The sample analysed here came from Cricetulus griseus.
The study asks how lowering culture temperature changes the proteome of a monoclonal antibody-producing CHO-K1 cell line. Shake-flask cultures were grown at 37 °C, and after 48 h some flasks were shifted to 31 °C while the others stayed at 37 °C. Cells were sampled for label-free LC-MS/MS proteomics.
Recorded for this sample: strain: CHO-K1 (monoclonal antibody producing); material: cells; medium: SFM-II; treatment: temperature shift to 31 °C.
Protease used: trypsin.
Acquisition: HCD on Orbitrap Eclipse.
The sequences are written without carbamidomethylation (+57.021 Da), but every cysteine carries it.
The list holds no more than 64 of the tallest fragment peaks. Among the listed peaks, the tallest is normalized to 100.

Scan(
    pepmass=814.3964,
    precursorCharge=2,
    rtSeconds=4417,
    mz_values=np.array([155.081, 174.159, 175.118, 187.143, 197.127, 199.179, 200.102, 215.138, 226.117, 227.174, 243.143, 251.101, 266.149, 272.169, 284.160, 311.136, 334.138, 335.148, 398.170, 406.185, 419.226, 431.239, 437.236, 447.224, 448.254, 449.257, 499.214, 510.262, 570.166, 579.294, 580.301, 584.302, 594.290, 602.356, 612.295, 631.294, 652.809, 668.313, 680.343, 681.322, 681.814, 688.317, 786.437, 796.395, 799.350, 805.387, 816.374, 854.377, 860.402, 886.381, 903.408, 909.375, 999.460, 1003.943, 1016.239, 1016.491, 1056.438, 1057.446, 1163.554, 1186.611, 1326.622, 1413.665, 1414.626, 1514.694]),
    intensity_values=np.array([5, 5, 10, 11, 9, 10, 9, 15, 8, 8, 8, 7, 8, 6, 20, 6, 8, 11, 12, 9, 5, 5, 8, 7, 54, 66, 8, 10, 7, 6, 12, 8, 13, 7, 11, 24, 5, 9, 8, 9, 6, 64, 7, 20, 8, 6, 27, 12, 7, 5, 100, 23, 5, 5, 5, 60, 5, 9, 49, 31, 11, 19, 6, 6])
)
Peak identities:
175.118	y1 +R
335.148	y2 +C
406.185	y3 +A
631.294	y5 +PQ
688.317	y6 +G
816.374	y7 +Q
903.408	y8 +S
1016.491	y9 +L
1163.554	y10 +F
1326.622	y11 +Y
1413.665	y12 +S
1514.694	y13 +T
215.138	b2 +IT
612.295	b5 +SYF
799.350	y7-NH3
886.381	y8-NH3
999.460	y9-NH3
197.127	b2-H2O
284.160	b3-H2O
447.224	b4-H2O
594.290	b5-H2O
187.143	a2
584.302	a5
805.387	parent-H2O 2+
155.081	internal-GP
200.102	internal-QA
226.117	internal-PQ
251.101	internal-SY
311.136	internal-YF
398.170	internal-SYF
499.214	internal-TSYF
Best match: ITSYFLSQGPQACR, very high, 99%
Modified residues: only the fixed ones
Theoretical neutral mass: 1626.7824 Da
Precursor mass error: -2.6 ppm
Bonds covered: 12 of 13
Source protein: Ribonuclease (Rnaseh2a, A0A061IEF9)
Location: 270-283
Species: Cricetulus griseus